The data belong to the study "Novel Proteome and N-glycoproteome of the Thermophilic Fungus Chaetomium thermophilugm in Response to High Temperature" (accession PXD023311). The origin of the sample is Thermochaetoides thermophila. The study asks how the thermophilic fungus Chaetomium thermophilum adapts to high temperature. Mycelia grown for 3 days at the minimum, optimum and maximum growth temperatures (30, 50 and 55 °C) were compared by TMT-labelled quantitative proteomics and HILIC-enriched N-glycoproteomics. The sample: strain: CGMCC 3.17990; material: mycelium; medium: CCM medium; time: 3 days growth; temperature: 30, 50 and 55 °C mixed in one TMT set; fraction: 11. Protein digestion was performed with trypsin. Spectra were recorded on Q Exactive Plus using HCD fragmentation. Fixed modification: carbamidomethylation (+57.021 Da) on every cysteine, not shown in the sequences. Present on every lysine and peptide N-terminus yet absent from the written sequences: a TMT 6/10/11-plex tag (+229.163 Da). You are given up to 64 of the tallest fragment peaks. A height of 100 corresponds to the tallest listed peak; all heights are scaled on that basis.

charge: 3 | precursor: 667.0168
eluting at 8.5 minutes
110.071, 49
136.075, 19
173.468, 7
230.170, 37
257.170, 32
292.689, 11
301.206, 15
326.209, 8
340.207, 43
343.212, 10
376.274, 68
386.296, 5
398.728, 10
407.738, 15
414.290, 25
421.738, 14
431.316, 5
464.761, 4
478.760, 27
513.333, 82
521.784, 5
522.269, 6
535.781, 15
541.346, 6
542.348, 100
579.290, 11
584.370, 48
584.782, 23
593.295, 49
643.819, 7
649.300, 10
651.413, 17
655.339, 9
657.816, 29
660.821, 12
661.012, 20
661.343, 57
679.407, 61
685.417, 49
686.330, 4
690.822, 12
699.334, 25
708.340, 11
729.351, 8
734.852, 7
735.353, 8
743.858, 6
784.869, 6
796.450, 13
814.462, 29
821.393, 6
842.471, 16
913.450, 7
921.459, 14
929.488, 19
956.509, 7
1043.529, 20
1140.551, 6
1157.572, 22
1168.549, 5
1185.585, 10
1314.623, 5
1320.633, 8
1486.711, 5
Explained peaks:
542.35: b3
513.33: y2
376.27: y1
679.41: b4
661.34: prec-17^3
685.42: y4
593.30: b8^2
110.07: immonium H
584.37: y3
340.21: b4^2
230.17: tag ion
257.17: y2^2
814.46: y5
657.82: b9^2
478.76: b6^2
699.33: b10-18^2
414.29: b2
584.78: b8-17^2
1157.57: y8
661.01: prec-18^3
1043.53: y7
136.08: immonium Y
929.49: y6
651.41: a4
842.47: b5
407.74: y5^2
535.78: b7^2
301.21: b1
421.74: b5^2
796.45: y5-18
660.82: y9^2
579.29: y8^2
292.69: y3^2
708.34: b10^2
1185.59: b8
398.73: y5-18^2
343.21: y4^2
649.30: b9-17^2
729.35: y10^2
1320.63: y9
735.35: b11-18^2 M+1
734.85: b11-18^2
956.51: b6
743.86: b11^2
784.87: y11-17^2
1140.55: y8-17
522.27: y7^2
1314.62: b9
1486.71: b11
1168.55: b8-17
386.30: a2
Leading candidate: AIQHYNNDETAHK
Estimated probability: 0.99
Modifications: only the fixed ones
Formula: C81[13C]8H137N23[15N]2O27
Calculated monoisotopic mass: 1998.0325 Da
Precursor error: -2.0 ppm
Intensity explained: 93%
Bonds covered: 12 of 12
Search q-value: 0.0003
Protein: 2-oxoglutarate dehydrogenase, mitochondrial (CTHT_0001270, G0RZ09)
Residues: 403-415
Organism: Chaetomium thermophilum
Neutral mass: 1998.029 Da